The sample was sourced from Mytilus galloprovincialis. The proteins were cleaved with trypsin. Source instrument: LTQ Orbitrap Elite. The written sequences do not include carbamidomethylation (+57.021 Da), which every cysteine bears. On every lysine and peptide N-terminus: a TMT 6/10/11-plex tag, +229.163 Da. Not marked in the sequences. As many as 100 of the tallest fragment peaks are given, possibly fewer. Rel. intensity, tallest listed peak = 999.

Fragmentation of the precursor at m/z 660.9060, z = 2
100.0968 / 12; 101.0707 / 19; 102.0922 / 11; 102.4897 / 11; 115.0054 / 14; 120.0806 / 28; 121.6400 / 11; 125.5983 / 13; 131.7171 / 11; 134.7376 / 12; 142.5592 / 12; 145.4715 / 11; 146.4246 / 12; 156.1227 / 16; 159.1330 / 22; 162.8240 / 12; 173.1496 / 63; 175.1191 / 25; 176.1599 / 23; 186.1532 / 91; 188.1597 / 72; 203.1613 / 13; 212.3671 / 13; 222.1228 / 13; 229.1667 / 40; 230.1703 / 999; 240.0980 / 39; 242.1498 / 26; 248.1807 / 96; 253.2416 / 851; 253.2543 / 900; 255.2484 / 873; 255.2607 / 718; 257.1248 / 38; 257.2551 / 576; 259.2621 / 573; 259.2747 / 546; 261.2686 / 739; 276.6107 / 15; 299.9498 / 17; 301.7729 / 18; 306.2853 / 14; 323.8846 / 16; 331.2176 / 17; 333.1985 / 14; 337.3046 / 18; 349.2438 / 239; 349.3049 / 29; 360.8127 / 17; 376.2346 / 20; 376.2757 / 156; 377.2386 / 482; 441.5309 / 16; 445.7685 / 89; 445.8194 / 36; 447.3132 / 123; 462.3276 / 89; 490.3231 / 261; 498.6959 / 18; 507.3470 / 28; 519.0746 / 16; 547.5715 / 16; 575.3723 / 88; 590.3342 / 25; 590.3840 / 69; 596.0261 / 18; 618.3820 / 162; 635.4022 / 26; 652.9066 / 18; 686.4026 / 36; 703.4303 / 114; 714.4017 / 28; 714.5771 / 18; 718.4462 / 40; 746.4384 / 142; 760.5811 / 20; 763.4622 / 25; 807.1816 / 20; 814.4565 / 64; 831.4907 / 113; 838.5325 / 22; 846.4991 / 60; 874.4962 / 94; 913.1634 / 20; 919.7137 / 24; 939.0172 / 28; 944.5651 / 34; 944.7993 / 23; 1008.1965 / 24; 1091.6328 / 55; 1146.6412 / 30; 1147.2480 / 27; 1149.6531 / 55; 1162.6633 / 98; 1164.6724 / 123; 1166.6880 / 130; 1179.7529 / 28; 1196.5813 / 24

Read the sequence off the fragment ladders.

Given a precursor m/z of 660.9060 and a charge of 2+, the neutral mass equals 1319.797 Da.

y ladder, starting at 19.018 for water plus a proton, read from the C-terminus:
y1 376.2757: +357.2579 = K(+229.16)
y2 447.3132: +71.0375 = A
y3 575.3723: +128.0591 = Q
y4 703.4303: +128.0580 = Q
y5 831.4907: +128.0604 = Q
y6 944.5651: +113.0744 = L/I
Taking the last y ion from MH+ leaves 376.24 = F with the terminal +229.16

b series, read from the N-terminus, beginning at a proton (1.007):
b1 377.2386: +376.2313 = F with the terminal +229.16
b2 490.3231: +113.0845 = L/I
b3 618.3820: +128.0589 = Q
b4 746.4384: +128.0564 = Q
b5 874.4962: +128.0578 = Q
From the last b ion to the whole peptide (MH+, less water): 428.30 = a mass that would fit A + K(+229.16)

The matched peptide is FIQQQAK, calculated mass 1319.797 Da. The masses do not tell L from I, so that choice is not read from the ladders.

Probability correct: 98%
Peak annotations:
101.0707,imm(Q)
120.0806,imm(F)
230.1703,intact tag
349.2438,a1
376.2757,y1
377.2386,b1
447.3132,y2
462.3276,a2
490.3231,b2
575.3723,y3
590.3840,a3
618.3820,b3
686.4026,y4-NH3
703.4303,y4
718.4462,a4
746.4384,b4
814.4565,y5-NH3
831.4907,y5
846.4991,a5
874.4962,b5
944.5651,y6